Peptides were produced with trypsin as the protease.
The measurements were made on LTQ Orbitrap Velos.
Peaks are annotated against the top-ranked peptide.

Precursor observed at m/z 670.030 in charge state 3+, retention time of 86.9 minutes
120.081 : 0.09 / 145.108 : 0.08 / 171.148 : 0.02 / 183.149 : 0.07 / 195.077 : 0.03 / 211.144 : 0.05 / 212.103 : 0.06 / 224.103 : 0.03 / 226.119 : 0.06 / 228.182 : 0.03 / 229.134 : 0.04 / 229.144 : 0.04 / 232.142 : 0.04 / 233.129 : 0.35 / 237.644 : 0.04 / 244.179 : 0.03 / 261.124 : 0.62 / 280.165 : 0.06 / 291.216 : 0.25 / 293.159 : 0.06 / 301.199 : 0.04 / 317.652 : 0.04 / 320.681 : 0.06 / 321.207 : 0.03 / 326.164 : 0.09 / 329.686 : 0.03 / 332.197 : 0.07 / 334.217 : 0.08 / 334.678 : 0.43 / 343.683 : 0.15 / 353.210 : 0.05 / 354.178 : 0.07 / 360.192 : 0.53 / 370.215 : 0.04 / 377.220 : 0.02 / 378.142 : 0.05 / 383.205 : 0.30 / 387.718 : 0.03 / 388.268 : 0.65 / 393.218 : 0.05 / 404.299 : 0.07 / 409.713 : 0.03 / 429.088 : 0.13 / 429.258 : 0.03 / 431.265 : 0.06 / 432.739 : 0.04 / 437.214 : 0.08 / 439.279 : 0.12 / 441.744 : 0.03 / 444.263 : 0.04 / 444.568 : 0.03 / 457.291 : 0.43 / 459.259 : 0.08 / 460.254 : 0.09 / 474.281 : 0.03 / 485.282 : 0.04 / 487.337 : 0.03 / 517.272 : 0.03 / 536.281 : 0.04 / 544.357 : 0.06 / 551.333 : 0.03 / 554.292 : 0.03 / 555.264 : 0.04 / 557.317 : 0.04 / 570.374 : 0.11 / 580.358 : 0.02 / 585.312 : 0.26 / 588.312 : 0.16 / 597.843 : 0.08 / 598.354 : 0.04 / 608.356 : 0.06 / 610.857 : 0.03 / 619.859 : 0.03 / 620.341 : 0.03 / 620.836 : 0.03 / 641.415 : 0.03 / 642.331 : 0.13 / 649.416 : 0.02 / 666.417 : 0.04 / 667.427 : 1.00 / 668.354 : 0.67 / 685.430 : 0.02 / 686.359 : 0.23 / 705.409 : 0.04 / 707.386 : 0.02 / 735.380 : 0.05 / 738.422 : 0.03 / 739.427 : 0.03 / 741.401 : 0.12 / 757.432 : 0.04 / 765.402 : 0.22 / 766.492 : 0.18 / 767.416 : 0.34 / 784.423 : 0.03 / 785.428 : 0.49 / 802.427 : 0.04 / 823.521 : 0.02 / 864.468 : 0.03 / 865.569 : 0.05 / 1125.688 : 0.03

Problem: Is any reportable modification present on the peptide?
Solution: Yes, report an iTRAQ 4-plex tag on the N-terminus, phosphorylation on S13 and an iTRAQ 4-plex tag on K15.

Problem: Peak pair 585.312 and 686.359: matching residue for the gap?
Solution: The step is 101.047; threonine (T) has residue mass 101.048 and matches it.

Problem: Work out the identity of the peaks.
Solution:
y1 291.216
y2 388.268
y3 555.264
y4 668.354
y4++ 334.678
y5 765.402
y5++ 383.205
y6 864.468
y6++ 432.739
b1 232.142
b4 585.312
b5 686.359
b6 785.428
y3-H3PO4 457.291
y4-H3PO4 570.374
y4-NH3++ 326.164
y5-H3PO4 667.427
y5-H3PO4++ 334.217
y6-H3PO4 766.492
y7-H3PO4 865.569
y9-H3PO4 1125.688
b6-H2O 767.416
a2 301.199
a3 429.258
a4 557.317
a6 757.432
int(PL-CO) 183.149
int(PL) 211.144
int(PQ) 226.119
int(PY-CO) 233.129
int(PY) 261.124
int(PQQ) 354.178
int(VPY) 360.192
int(PLS[Phospho]) 378.142
int(VPYV) 459.259
int(PQQTV) 554.292
intact tag 145.108

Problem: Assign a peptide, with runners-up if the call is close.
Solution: [iTRAQ4plex]-SPQQTVPYVVPLS[Phospho]PK[iTRAQ4plex]
Confidence: firm, 99%
Alternative assignments: none close

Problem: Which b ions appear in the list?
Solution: b1, b4, b5 and b6.

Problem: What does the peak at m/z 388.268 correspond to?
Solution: The annotation at m/z 388.268 is y2, which stands for the last 2 residues (PK), charge 1+.